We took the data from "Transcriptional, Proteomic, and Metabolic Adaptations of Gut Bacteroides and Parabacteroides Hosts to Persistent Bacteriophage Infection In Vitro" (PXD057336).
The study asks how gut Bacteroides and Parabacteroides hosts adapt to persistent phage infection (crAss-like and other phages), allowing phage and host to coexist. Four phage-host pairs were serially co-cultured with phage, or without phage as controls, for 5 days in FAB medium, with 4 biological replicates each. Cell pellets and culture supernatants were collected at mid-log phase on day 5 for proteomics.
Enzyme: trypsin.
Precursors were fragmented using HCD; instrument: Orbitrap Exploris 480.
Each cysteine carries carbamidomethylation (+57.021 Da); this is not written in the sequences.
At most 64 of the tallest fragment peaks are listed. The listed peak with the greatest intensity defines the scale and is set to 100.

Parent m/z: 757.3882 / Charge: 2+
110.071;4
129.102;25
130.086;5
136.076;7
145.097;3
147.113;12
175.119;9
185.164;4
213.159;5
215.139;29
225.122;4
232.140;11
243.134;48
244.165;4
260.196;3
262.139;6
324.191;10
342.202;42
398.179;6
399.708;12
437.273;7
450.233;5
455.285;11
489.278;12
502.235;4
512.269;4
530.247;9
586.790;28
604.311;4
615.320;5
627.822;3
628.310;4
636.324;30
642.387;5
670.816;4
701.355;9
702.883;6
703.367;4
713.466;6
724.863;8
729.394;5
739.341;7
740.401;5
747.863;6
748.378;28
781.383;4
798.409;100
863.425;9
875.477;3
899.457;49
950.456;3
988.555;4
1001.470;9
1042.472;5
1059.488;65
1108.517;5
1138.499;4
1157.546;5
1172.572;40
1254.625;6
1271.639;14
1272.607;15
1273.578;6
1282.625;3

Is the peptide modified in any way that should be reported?
No reportable modification.

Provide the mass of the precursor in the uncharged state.
Take the m/z, subtract 1.00728, multiply what remains by 2, and you get 1512.762 Da.

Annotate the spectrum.
y1 = 175.119, y2 = 232.140, y4 = 489.278, y6 = 701.355, y7 = 798.409, y7++ = 399.708, y8 = 899.457, y8++ = 450.233, y9 = 1059.488, y9++ = 530.247, y10 = 1172.572, y10++ = 586.790, y11 = 1271.639, y11++ = 636.324, b2 = 243.134, b3 = 342.202, b4 = 455.285, b5 = 615.320, b11 = 1282.625, y7-NH3 = 781.383, b2-H2O = 225.122, b3-H2O = 324.191, b4-H2O = 437.273, a2 = 215.139, precursor-H2O++ = 748.378, internal IV-CO = 185.164, internal IV = 213.159

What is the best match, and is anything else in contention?
EIVLCTPPDKEGR, probability 0.99

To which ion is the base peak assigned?
The peak at m/z 798.409 comes from y7, that is, the last 7 residues (PPDKEGR), charge 1+.

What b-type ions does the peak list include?
b2, b3, b4, b5 and b11.